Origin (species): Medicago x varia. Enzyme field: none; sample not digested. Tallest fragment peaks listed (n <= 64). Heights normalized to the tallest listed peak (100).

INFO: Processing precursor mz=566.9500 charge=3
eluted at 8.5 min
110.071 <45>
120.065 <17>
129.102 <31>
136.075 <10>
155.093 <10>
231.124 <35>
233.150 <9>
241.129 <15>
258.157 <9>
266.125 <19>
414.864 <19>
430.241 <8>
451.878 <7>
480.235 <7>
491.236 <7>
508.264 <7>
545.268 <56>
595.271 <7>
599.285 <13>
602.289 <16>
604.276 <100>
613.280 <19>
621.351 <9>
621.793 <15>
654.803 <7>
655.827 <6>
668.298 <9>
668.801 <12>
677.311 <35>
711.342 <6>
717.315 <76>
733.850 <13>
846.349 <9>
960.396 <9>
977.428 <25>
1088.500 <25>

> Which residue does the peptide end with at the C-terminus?
It is threonine (T).

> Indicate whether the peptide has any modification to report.
None to report.

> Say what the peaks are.
y1 +T (120.07), y2 +I (233.15), b2 +TR (258.16), b4 +TA (430.24), b5 +D (545.27), b6 +G (602.29), b7 +D (717.32), b8 +E (846.35), b10 +GG (960.40), b11 +K (1088.50), b12++ +H (613.28), b13++ +Q (677.31), b14++ +L (733.85), b2-NH3 (241.13), b12-H2O++ (604.28), b13-H2O++ (668.30), b13-NH3++ (668.80), int(HQ) (266.13), imm(H) (110.07)

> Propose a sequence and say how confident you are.
TRTADGDEGGKHQLIT
Estimated confidence: firm

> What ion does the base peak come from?
It is b12-H2O++ at m/z 604.276: the first 12 residues (TRTADGDEGGKH), charge 2+ after loss of water.

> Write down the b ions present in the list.
b2, b4, b5, b6, b7, b8, b10, b11, b12, b13 and b14.